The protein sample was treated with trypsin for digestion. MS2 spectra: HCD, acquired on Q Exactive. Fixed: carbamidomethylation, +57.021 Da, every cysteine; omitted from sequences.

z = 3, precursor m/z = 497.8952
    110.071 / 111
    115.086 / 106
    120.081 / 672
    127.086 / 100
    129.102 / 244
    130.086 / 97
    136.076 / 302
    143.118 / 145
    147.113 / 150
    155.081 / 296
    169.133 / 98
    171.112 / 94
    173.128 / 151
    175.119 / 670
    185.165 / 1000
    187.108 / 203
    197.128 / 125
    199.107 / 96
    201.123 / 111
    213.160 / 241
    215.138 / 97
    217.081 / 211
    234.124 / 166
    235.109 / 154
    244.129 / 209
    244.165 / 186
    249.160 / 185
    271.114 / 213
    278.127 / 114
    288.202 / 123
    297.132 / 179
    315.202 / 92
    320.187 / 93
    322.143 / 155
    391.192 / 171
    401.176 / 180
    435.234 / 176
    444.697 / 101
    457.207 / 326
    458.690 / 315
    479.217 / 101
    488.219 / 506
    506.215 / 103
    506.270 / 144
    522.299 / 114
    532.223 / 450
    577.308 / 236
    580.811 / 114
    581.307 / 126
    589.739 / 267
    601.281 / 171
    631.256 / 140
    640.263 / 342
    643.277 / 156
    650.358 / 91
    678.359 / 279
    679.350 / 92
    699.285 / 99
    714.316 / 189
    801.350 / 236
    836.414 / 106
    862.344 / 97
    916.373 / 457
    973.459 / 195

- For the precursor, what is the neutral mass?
  Using (m/z − 1.00728) × 3, the mass is 1490.664 Da.

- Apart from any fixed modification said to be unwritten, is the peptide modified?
  Yes, it carries deamidation on N4 and deamidation on N6.

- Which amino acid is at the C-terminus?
  Arginine, i.e. R.

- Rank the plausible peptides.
  VITN(+0.98)FN(+0.98)SAHDTDR (prob. 99%)

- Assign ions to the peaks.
  a2 at 185.165, immonium F at 120.081, y1 at 175.119, y8 at 916.373, y9(2+) at 532.223, y11(2+) at 640.263, y8(2+) at 458.690, y10(2+) at 589.739, b2 at 213.160, y7 at 801.350, internal TN(+0.98) at 217.081, y6 at 714.316, y7(2+) at 401.176, y3 at 391.192, y5 at 643.277, y5(2+) at 322.143, y11-18(2+) at 631.256, internal IT-18 at 197.128, immonium H at 110.071, y4 at 506.215, internal IT at 215.138

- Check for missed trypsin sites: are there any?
  No site was missed.

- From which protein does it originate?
  Protein-glutamine gamma-glutamyltransferase E (TGM3, Q08188), residues 293 to 305.